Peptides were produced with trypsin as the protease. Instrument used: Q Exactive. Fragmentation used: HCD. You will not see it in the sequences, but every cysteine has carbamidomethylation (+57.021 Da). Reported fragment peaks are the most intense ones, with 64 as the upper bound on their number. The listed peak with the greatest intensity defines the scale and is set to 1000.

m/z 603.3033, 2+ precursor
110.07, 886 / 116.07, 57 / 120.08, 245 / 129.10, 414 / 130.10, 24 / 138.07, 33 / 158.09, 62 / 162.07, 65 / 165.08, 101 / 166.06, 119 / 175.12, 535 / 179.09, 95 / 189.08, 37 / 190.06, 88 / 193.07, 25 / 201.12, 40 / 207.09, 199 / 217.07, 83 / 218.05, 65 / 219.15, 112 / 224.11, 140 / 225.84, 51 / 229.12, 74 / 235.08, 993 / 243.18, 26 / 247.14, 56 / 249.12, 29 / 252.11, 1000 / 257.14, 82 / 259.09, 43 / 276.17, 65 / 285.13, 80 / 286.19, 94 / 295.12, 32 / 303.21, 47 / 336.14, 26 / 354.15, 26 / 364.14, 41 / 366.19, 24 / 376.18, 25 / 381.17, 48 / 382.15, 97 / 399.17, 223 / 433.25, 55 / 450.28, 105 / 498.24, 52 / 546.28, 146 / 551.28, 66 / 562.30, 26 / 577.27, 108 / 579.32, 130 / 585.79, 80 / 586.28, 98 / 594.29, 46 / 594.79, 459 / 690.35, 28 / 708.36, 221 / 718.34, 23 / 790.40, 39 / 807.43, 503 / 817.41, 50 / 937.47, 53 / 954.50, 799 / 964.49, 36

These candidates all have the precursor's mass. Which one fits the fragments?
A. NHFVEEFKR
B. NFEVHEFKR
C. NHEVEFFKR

Option A. Counting the matched b and y ions gives 11 for A, 5 for B and 6 for C.

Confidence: high
Identified fragments: 252.11 -> b2 | 235.08 -> b2-NH3 | 110.07 -> immonium H | 954.50 -> y7 | 175.12 -> y1 | 807.43 -> y6 | 594.79 -> precursor-NH3(2+) | 120.08 -> immonium F | 399.17 -> b3 | 708.36 -> y5 | 546.28 -> y8(2+) | 224.11 -> a2 | 579.32 -> y4 | 219.15 -> int FV-CO | 450.28 -> y3 | 382.15 -> b3-NH3 | 286.19 -> y2-NH3 | 257.14 -> int HF-CO | 285.13 -> int HF | 229.12 -> int VE | 276.17 -> int FK | 158.09 -> y1-NH3 | 247.14 -> int FV | 433.25 -> y3-NH3 | 937.47 -> y7-NH3 | 498.24 -> b4 | 381.17 -> b3-H2O | 303.21 -> y2 | 259.09 -> int EE | 201.12 -> int VE-CO | 790.40 -> y6-NH3 | 690.35 -> y5-H2O | 562.30 -> y4-NH3 | 376.18 -> int FVE